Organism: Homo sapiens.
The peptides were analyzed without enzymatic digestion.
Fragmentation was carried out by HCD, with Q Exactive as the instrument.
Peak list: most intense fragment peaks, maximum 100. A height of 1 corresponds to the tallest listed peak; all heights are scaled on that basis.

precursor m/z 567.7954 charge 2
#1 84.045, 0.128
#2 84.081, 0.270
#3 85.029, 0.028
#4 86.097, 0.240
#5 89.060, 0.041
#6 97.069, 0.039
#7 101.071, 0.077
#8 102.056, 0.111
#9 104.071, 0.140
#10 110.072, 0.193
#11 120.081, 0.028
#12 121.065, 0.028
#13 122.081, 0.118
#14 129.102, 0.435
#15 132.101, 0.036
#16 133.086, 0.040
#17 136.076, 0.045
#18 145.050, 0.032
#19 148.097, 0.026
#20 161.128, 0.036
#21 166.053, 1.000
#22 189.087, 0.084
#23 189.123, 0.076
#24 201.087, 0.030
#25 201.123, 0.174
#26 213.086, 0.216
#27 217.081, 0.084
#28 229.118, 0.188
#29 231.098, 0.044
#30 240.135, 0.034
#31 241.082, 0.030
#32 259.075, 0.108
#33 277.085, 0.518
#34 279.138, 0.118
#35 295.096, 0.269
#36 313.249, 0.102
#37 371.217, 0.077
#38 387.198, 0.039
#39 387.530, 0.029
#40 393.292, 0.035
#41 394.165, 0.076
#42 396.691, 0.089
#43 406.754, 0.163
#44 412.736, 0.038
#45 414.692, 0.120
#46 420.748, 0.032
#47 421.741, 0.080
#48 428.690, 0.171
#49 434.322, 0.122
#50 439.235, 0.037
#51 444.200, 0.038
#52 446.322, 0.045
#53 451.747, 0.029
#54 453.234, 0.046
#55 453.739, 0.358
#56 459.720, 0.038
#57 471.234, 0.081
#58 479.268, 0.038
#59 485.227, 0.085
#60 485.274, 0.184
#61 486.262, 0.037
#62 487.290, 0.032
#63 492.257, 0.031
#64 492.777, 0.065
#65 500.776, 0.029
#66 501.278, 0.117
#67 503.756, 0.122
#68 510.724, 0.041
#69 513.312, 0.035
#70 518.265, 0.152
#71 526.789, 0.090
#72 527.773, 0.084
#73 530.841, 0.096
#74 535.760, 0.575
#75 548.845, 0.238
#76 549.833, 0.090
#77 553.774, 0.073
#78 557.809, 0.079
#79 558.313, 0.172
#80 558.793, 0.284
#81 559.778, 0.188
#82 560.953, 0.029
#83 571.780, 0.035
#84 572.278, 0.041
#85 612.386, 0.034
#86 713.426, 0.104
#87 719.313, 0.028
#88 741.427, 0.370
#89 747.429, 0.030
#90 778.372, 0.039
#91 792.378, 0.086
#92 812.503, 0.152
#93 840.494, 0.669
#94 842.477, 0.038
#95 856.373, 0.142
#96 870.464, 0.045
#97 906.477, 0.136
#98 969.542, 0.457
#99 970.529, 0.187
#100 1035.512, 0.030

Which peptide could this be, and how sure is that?
VEKREVVEM[+15.9949] (confidence 0.99)

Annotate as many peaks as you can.
166.05 [y1]; 295.10 [y2]; 394.17 [y3]; 778.37 [y6]; 906.48 [y7]; 453.74 [y7++]; 1035.51 [y8]; 518.27 [y8++]; 229.12 [b2]; 513.31 [b4]; 741.43 [b6]; 371.22 [b6++]; 840.49 [b7]; 420.75 [b7++]; 969.54 [b8]; 485.27 [b8++]; 231.10 [y2-CH4SO]; 277.09 [y2-H2O]; 842.48 [y7-CH4SO]; 421.74 [y7-CH4SO++]; 486.26 [y8-CH4SO++]; 201.12 [a2]; 713.43 [a6]; 812.50 [a7]; 558.79 [precursor-H2O++]; 84.05 [immonium E-H2O]; 84.08 [immonium K-NH3]; 102.06 [immonium E]

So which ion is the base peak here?
m/z 166.053 is due to y1, that is, the last residue (M), charge 1+.

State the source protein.
Dedicator of cytokinesis protein 4 (DOCK4, Q8N1I0), residues 1458 to 1466.